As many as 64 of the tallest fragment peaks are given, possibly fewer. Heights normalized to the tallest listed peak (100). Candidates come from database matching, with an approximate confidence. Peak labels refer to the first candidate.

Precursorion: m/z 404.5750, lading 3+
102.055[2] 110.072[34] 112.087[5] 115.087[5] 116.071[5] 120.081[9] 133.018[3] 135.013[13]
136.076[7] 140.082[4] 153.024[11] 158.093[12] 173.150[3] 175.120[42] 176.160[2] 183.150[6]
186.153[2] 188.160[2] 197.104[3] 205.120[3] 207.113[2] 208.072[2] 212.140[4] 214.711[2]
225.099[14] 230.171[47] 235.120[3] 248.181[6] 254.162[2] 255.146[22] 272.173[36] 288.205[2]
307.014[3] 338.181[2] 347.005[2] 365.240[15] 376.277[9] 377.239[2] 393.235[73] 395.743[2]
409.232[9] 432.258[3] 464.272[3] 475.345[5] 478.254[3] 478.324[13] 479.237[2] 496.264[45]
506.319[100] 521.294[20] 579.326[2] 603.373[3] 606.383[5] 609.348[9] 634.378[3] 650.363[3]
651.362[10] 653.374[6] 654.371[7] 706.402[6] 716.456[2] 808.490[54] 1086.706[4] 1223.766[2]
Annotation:
| m/z | ion |
|---|---|
| 175.120 | y1 |
| 272.173 | y2 |
| 409.232 | y3 |
| 205.120 | y3^2 |
| 496.264 | y4 |
| 609.348 | y5 |
| 706.402 | y6 |
| 393.235 | b1 |
| 506.319 | b2 |
| 603.373 | b3 |
| 716.456 | b4 |
| 158.093 | y1-17 |
| 254.162 | y2-18 |
| 255.146 | y2-17 |
| 478.254 | y4-18 |
| 479.237 | y4-17 |
| 365.240 | a1 |
| 478.324 | a2 |
| 197.104 | int(SH-28) |
| 225.099 | int(SH) |
| 235.120 | int(HP) |
| 338.181 | int(ISH) |
| 110.072 | H immonium |
| 112.087 | R-17 immonium |
| 136.076 | Y immonium |
| 230.171 | intact tag |
Proposed peptide: [TMT6plex]-YLPISHPR (firm, 99%)
Chemical formula: C54[13C]4H91N14[15N]O13; Calculated mass: 1210.7025 Da; Matched intensity: 69%; Backbone bonds with an ion: 7 of 7; Protein: Protein RRP5 homolog (PDCD11, Q14690); Protein positions: 1103-1110; Protein's organism: Homo sapiens; Precursor neutral mass: 1210.703 Da; Residues whose order the peaks leave open: none

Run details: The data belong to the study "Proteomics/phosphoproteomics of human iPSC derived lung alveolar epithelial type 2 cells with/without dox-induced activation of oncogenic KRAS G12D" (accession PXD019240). Sample organism: Homo sapiens. Sample details: strain: iPSC line with NKX2-1 GFP and SFTPC tdTomato reporters; material: iPSC-derived alveolar epithelial type 2 cells; genotype: doxycycline-inducible KRAS G12D in AAVS1; extract: whole proteome; tmt mix: doxycycline vs vehicle. Enzyme used for proteolysis: trypsin. Tandem mass spectra were obtained on Q Exactive HF-X. Fragments with a clear isotope pattern were recalculated as singly charged ions.